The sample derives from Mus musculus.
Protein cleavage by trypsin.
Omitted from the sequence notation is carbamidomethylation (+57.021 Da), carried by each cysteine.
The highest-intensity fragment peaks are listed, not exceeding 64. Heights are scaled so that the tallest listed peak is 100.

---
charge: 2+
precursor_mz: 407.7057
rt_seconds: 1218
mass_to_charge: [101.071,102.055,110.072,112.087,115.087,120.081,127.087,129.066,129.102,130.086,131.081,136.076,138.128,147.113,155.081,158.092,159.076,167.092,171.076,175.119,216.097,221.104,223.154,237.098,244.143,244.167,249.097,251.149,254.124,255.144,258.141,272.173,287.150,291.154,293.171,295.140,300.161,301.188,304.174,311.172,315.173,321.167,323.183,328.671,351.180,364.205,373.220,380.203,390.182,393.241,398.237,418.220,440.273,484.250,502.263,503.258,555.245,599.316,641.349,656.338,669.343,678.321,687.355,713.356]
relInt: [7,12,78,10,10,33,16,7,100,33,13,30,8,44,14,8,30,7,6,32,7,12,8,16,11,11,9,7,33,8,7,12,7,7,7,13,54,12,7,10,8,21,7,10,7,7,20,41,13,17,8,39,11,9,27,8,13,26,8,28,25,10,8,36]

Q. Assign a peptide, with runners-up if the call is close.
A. TGGPETPR
Assignment confidence: 99%

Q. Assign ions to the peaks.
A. Imm-E at 102.055; Imm-R-NH3 at 112.087; a2 at 131.081; y1-NH3 at 158.092; b2 at 159.076; y1 at 175.119; b3 at 216.097; y2-NH3 at 255.144; y2 at 272.173; y5-H2O 2+ at 291.154; b4-H2O at 295.140; y5 2+ at 300.161; y6 2+ at 328.671; y3 at 373.220; y4-H2O at 484.250; y4 at 502.263; y5 at 599.316; y6 at 656.338; y7 at 713.356

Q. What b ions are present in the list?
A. b2 and b3.

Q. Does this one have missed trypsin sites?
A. No missed cleavages.

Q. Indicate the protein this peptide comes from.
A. Amino acid transporter heavy chain SLC3A1 (Slc3a1, Q91WV7), residues 444 to 451.